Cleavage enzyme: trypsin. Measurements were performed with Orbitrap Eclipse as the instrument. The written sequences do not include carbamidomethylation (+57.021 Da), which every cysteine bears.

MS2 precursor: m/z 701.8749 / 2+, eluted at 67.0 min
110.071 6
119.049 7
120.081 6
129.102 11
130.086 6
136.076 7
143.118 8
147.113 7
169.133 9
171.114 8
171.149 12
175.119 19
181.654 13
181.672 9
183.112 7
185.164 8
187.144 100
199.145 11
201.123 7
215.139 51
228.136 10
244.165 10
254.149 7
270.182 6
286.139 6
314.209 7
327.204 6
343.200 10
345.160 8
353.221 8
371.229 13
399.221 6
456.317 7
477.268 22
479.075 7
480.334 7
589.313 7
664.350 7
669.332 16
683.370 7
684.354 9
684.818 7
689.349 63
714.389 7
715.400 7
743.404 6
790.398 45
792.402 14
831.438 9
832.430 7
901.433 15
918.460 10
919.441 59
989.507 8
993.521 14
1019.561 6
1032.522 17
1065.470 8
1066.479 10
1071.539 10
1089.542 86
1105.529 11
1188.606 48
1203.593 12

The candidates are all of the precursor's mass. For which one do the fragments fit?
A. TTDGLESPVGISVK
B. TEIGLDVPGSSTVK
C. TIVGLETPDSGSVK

Choice C, TIVGLETPDSGSVK. Totals of matched b and y ions: 1 for A, 1 for B and 11 for C.

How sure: high, 99%
Fragment assignments: 129.10 y(1)-18, 130.09 y(1)-17, 143.12 internal-GL-28, 147.11 y(1), 171.11 internal-GL, 187.14 a(2), 215.14 b(2), 270.18 internal-IVG, 314.21 b(3), 353.22 b(4)-18, 371.23 b(4), 477.27 y(5), 689.35 y(7), 790.40 y(8), 901.43 y(9)-18, 919.44 y(9), 1032.52 y(10), 1071.54 y(11)-18, 1089.54 y(11), 1188.61 y(12)